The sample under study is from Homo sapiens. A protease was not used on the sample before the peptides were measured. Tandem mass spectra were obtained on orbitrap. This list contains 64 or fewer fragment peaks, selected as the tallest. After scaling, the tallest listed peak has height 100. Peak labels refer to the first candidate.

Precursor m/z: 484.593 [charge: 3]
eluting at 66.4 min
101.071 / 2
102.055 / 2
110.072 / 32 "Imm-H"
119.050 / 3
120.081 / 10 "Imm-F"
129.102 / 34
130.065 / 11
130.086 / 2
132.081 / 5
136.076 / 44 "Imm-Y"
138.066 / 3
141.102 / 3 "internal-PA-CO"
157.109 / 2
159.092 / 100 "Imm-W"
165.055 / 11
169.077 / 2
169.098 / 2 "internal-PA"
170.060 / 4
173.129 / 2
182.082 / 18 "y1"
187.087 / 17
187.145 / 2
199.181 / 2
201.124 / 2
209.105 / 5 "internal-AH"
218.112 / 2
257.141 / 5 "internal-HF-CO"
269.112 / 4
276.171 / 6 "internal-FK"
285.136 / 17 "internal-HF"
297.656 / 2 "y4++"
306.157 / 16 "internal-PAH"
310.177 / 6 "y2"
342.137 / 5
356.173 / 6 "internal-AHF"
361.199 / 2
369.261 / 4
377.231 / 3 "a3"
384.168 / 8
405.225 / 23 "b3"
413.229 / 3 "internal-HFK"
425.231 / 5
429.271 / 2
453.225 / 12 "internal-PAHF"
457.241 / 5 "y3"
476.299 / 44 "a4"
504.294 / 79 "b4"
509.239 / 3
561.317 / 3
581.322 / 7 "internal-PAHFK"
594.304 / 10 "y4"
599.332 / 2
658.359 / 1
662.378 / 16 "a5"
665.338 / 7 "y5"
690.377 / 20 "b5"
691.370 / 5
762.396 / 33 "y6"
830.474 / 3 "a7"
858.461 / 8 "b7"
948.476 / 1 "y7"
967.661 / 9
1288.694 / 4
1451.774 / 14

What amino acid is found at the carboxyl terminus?
Tyrosine, i.e. Y.

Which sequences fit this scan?
RTFVWPAHFKY 0.99